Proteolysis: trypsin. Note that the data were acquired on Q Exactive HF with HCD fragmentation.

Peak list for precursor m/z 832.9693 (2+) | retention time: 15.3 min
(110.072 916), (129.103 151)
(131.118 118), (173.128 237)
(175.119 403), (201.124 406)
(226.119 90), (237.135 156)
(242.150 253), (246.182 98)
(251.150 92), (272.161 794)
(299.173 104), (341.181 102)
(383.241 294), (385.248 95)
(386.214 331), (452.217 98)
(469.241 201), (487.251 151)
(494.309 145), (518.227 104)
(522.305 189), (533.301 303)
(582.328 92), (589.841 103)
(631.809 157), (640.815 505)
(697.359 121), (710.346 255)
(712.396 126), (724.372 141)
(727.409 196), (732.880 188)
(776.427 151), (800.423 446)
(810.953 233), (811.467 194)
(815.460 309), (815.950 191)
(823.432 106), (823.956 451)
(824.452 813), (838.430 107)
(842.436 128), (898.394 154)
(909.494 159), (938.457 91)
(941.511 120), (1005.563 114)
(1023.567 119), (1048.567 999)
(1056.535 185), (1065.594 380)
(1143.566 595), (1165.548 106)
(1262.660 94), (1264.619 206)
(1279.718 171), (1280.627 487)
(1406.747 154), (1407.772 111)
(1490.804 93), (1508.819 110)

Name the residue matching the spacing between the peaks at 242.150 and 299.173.
They sit 57.023 apart, and that matches glycine (G) (residue mass 57.021).

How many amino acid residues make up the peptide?
It has 15 residues.

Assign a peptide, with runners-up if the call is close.
IQGSTIPINQARPNR [highly likely, 90%]

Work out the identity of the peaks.
175.119 [y1], 242.150 [b2], 299.173 [b3], 386.214 [y3], 469.241 [b5-H2O], 487.251 [b5], 533.301 [y9²⁺], 582.328 [b6-H2O], 589.841 [y10²⁺], 712.396 [y13²⁺], 776.427 [y14²⁺], 823.956 [parent-H2O²⁺], 824.452 [parent-NH3²⁺], 838.430 [y7-NH3], 1048.567 [y9-NH3], 1065.594 [y9], 1279.718 [b12], 1406.747 [y13-NH3], 1490.804 [b14]
Probably mixed in: TVAIHSDVDASSVHVK [z=2] - 201.124 [b2], 246.182 [y2], 272.161 [b3], 383.241 [y3], 385.248 [b4], 522.305 [b5], 727.409 [y7], 823.432 [b8], 842.436 [y8], 938.457 [b9], 941.511 [y9], 1056.535 [y10], 1143.566 [y11], 1280.627 [y12]